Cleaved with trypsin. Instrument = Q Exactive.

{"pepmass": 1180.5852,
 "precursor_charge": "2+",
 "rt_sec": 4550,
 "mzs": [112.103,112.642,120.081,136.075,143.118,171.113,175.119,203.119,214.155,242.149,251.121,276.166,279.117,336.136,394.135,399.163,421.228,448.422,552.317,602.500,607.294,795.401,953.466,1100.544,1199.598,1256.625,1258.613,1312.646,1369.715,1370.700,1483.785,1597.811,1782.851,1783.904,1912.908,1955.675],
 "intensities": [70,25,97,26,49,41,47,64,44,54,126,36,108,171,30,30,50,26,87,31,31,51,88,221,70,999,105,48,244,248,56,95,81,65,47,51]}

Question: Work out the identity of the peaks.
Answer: F immonium at 120.081 | Y immonium at 136.075 | internal GI-CO at 143.118 | internal GI at 171.113 | y1+ at 175.119 | a2+ at 251.121 | y2+ at 276.166 | b2+ at 279.117 | b3+ at 336.136 | y4+ at 552.317 | y6+ at 795.401 | y8+ at 953.466 | y9+ at 1100.544 | y10+ at 1199.598 | y11+ at 1256.625 | y12+ at 1369.715

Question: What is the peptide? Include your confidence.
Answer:
1. FMGIEGENLIGVFSANEYLTR: 99%

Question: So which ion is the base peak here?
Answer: At m/z 1256.625 the ion is y11+, which denotes the last 11 residues (GVFSANEYLTR), charge 1+.

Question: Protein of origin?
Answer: Oxidoreductase (gltA, S5ZM04, Treponema pedis), residues 284 to 304.